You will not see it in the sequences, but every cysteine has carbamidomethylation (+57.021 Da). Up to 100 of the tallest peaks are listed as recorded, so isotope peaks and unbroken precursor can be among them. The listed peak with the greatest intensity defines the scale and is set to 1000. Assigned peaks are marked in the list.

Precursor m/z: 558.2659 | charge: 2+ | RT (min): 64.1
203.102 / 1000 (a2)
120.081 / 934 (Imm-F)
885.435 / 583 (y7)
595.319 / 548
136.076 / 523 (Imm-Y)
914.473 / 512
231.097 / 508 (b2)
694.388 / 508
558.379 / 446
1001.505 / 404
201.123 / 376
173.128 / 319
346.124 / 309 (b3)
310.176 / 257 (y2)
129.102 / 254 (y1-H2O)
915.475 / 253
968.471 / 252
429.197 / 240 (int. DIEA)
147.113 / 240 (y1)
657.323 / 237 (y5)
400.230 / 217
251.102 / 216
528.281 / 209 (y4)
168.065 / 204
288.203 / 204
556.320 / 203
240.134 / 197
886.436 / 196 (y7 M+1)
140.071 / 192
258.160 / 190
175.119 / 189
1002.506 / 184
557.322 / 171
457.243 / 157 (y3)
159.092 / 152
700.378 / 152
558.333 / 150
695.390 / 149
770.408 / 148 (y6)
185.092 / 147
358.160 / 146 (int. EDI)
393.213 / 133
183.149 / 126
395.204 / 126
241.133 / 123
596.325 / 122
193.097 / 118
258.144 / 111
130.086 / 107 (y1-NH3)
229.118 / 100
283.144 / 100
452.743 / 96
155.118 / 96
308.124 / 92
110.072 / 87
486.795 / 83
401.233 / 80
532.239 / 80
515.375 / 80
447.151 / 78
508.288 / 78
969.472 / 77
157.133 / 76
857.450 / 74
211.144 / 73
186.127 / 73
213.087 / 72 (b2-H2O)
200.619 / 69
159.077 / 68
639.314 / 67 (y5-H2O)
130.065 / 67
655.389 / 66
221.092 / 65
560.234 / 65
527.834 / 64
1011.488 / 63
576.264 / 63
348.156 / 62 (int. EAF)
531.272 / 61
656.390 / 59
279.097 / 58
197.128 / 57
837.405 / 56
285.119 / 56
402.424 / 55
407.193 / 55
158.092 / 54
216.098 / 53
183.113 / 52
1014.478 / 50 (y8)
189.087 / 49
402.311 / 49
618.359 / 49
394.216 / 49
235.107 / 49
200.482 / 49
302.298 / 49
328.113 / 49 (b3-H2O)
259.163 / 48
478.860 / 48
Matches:
- TEDIEAFYK [confident]
PTMs: none
Elemental formula: C51H74N10O18
Precursor error: -0.9 ppm
Explained intensity: 38%
Bonds covered: 8 of 8
From protein: Proteinase inhibitor, propeptide (A0A0F7SIV6)
Location: 16-24
Observed mass: 1114.517 Da
Order not fixed by the main ion series: none

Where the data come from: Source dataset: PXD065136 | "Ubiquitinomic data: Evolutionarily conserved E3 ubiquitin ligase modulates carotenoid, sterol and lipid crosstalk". Source species: Phaffia rhodozyma. The study asks how the E3 ubiquitin ligase PTR1 regulates carotenoid, sterol and lipid metabolism in the astaxanthin-producing yeast Xanthophyllomyces dendrorhous. Ubiquitinated peptides from wild-type strain CBS 6938 cells were compared with those from a PTR1-disrupted mutant. Experimental condition: strain: CBS 6938; genotype: wild type; material: cells; time: 12 h culture; extract: K-ε-GG ubiquitin remnant peptide enrichment. Digested with trypsin. MS instrument: Q Exactive HF-X | fragmentation: HCD.